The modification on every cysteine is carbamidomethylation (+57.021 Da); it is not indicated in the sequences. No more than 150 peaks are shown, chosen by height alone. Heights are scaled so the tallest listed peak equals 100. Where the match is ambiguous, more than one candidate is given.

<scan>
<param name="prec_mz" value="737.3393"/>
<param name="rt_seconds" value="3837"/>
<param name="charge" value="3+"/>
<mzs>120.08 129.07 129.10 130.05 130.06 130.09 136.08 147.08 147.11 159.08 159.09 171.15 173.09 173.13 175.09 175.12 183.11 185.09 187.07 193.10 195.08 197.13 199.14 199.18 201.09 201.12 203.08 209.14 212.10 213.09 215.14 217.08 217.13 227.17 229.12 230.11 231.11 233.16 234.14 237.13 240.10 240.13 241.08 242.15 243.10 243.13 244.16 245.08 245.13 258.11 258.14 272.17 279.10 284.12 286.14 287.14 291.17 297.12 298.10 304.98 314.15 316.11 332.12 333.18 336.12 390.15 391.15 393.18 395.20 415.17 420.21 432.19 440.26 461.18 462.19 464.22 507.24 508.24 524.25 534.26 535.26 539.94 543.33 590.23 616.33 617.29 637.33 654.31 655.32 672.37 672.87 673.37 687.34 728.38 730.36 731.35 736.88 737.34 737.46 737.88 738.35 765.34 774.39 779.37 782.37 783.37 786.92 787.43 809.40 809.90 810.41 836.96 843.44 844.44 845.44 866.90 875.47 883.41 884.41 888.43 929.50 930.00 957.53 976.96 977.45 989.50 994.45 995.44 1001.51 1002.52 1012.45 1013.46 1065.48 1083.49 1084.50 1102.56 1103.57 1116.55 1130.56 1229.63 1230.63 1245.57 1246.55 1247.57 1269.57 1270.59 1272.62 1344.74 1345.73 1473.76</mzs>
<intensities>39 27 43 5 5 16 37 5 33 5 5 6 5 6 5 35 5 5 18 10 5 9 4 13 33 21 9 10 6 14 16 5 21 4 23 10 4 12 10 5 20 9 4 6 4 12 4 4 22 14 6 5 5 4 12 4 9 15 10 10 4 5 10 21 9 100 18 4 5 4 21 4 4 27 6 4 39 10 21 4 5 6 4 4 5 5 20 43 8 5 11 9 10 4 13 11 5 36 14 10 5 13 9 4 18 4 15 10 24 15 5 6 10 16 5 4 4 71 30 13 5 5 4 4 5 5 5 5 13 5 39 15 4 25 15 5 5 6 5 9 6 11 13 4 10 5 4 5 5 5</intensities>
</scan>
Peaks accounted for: 120.08 (imm. F), 136.08 (imm. Y), 175.12 (y1), 809.40 (y13^2), 524.25 (y4), 240.10 (b2-H2O), 637.33 (y5), 297.12 (b3-H2O), 809.90 (y13^2 iso1), 258.11 (b2), 888.43 (y7), 1001.51 (y8), 1245.57 (y10), 687.34 (y11^2), 230.11 (a2), 298.10 (b3-NH3), 336.12 (internal-GYD), 774.39 (y6), 1116.55 (y9), 395.20 (y3), 1002.52 (y8 iso1), 617.29 (internal-PFKED), 241.08 (b2-NH3), 231.11 (a2 iso1), 976.96 (y16^2)
Leading candidate: EQGYDPFKEDLNHLEGYR (high)
PTMs: none; Molecular formula: C98H140N26O33; Calculated monoisotopic mass: 2209.0076 Da; Precursor mass error: -5.2 ppm; Share of listed intensity explained: 20%; Bond coverage: 12 of 17; Residues the ladder does not order: E1-Q2, G3-D5, P6-F7, G16-Y17

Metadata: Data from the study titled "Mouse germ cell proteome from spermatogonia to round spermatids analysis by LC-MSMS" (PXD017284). Sampled organism(s): Mus musculus. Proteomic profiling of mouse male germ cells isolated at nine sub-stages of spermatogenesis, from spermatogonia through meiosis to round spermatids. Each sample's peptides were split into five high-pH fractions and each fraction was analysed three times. Proteins were cut into peptides with trypsin. These are HCD spectra acquired on Q Exactive HF.